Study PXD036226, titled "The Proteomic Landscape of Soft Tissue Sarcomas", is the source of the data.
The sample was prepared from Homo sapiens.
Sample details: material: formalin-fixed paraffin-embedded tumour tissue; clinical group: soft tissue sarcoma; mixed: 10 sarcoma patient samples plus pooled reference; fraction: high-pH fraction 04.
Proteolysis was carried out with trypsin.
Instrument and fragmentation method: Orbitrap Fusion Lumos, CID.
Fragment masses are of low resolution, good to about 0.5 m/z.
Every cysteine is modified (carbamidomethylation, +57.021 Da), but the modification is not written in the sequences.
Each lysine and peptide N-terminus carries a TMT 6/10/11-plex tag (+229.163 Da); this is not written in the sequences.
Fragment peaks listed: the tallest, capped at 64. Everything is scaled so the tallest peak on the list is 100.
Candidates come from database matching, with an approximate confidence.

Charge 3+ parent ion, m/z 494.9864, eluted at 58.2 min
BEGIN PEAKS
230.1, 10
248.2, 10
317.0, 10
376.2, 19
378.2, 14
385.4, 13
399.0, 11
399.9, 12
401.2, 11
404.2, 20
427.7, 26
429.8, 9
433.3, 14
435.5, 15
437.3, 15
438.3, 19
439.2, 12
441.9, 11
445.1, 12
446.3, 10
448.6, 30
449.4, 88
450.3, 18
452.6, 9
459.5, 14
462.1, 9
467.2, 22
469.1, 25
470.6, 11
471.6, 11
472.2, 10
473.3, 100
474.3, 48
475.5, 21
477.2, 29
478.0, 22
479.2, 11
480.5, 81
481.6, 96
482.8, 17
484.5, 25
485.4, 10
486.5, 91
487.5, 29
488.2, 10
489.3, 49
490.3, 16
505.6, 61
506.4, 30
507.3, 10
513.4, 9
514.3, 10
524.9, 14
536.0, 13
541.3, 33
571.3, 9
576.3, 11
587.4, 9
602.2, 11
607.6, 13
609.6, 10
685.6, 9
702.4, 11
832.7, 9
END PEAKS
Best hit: M[+15.9949]HLGLVIPK at M+1
Probability correct: 0.55
Labelled peaks:
mz,ion
473.3,y2
505.6,b7(2+)
376.2,y1
514.3,b2
685.6,y4